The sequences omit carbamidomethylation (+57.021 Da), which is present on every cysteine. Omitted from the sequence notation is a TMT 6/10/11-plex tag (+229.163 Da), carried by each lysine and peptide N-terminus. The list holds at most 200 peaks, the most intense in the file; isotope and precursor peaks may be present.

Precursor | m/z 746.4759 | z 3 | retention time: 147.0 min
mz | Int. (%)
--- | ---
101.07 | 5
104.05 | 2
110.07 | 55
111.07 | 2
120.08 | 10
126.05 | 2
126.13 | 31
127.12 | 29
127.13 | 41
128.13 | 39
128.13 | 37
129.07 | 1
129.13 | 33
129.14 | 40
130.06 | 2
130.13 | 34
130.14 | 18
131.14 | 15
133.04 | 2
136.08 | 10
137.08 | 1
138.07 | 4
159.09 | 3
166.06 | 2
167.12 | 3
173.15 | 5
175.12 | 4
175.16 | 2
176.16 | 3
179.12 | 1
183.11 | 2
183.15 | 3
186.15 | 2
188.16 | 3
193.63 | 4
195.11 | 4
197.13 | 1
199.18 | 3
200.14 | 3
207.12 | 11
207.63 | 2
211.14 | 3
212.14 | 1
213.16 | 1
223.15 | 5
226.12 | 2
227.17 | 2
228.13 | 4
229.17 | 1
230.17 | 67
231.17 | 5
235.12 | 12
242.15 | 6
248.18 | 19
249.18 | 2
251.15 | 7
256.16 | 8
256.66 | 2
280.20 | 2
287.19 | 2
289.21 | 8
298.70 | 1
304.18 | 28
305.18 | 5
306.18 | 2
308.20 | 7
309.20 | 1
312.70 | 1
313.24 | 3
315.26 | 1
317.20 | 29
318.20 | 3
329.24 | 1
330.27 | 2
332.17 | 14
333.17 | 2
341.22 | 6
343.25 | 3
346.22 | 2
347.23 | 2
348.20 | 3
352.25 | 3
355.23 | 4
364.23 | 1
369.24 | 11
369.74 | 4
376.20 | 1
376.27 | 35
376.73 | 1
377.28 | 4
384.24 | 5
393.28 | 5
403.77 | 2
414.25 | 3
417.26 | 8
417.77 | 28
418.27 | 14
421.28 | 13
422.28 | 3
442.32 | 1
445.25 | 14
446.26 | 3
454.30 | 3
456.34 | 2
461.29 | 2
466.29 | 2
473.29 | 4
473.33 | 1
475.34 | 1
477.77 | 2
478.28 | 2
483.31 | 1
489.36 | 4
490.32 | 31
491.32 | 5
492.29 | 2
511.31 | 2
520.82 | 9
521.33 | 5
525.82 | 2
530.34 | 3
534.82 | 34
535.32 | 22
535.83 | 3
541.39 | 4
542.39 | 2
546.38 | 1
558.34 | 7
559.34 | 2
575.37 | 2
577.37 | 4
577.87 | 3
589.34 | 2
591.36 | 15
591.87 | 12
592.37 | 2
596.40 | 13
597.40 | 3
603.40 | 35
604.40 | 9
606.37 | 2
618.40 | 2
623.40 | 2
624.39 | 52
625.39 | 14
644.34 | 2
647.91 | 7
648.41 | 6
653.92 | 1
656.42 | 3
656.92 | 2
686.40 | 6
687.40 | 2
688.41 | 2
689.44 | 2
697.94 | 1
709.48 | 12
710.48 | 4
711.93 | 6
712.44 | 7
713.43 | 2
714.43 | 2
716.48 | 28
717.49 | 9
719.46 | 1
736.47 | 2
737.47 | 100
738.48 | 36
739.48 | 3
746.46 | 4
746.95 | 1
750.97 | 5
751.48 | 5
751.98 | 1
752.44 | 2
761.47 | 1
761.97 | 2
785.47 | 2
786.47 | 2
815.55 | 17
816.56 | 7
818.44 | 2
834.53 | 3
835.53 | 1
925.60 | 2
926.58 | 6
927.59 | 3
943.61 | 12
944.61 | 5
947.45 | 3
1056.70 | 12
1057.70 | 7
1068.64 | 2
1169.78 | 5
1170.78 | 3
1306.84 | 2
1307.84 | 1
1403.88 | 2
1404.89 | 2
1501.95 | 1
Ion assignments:
376.27 y1 +K
490.32 y2 +N
603.40 y3 +L
716.48 y4 +I
815.55 y5 +V
943.61 y6 +Q
1056.70 y7 +L
1169.78 y8 +L
1306.84 y9 +H
653.92 y9++
1403.88 y10 +P
750.97 y11++ +P
317.20 b1 +S
414.25 b2 +P
511.31 b3 +P
624.39 b4 +I
737.47 b5 +L
834.53 b6 +P
1068.64 b8 +PH
534.82 b8++
591.36 b9++ +L
647.91 b10++ +L
711.93 b11++ +Q
761.47 b12++ +V
473.29 y2-NH3
926.58 y6-NH3
719.46 b5-H2O
525.82 b8-H2O++
289.21 a1
483.31 a3
596.40 a4
709.48 a5
167.12 int(PP-CO)
183.15 int(PI-CO)
195.11 int(PP)
199.18 int(IL-CO)
200.14 int(QV-CO)
207.12 int(PH-CO)
211.14 int(PI)
213.16 int(VI)
223.15 int(HL-CO)
227.17 int(IL)
228.13 int(QV)
235.12 int(PH)
242.15 int(LQ)
251.15 int(HL)
308.20 int(PPI)
332.17 int(PPH)
341.22 int(LQV)
348.20 int(PHL)
355.23 int(LLQ)
364.23 int(HLL)
421.28 int(PPIL)
445.25 int(LPPH)
454.30 int(LLQV)
461.29 int(PHLL)
492.29 int(HLLQ)
558.34 int(PPHLL)
589.34 int(PHLLQ)
686.40 int(PPHLLQ)
688.41 int(PHLLQV)
101.07 Q immonium
110.07 H immonium
230.17 cleaved tag
126.13 reporter ion
127.12 reporter ion
127.13 reporter ion
128.13 reporter ion
128.13 reporter ion
129.13 reporter ion
129.14 reporter ion
130.13 reporter ion
130.14 reporter ion
131.14 reporter ion
111.07 H immonium isotope
231.17 cleaved tag isotope
309.20 int(PPI) isotope
318.20 b1 isotope
333.17 int(PPH) isotope
377.28 y1 isotope
422.28 int(PPIL) isotope
446.26 int(LPPH) isotope
491.32 y2 isotope
535.32 b8++ isotope
535.83 b8++ 2nd isotope
559.34 int(PPHLL) isotope
591.87 b9++ isotope
592.37 b9++ 2nd isotope
597.40 a4 isotope
604.40 y3 isotope
625.39 b4 isotope
648.41 b10++ isotope
687.40 int(PPHLLQ) isotope
710.48 a5 isotope
712.44 b11++ isotope
717.49 y4 isotope
738.48 b5 isotope
739.48 b5 2nd isotope
751.48 y11++ isotope
751.98 y11++ 2nd isotope
761.97 b12++ isotope
816.56 y5 isotope
835.53 b6 isotope
927.59 y6-NH3 isotope
944.61 y6 isotope
1057.70 y7 isotope
1170.78 y8 isotope
1307.84 y9 isotope
1404.89 y10 isotope
Sequence: SPPILPPHLLQVILNK (very high, 99%)
Mods: only the fixed ones
Theoretical neutral mass: 2236.4077 Da
Explained intensity: 79%
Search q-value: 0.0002
From protein: 5'-AMP-activated protein kinase subunit beta-2 (Prkab2, Q6PAM0)
Residues whose order the peaks leave open: none

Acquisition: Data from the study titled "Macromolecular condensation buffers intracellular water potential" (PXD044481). Sample organism: Mus musculus. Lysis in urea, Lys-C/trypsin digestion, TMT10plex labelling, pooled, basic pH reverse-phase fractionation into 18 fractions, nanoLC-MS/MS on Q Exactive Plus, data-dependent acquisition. Sample details: material: primary lung fibroblasts; tmt channels: control, hypoosmotic, hyperosmotic, low temperature, high temperature (duplicates) mixed in one run. The proteins had been digested by trypsin. Fragmentation: HCD.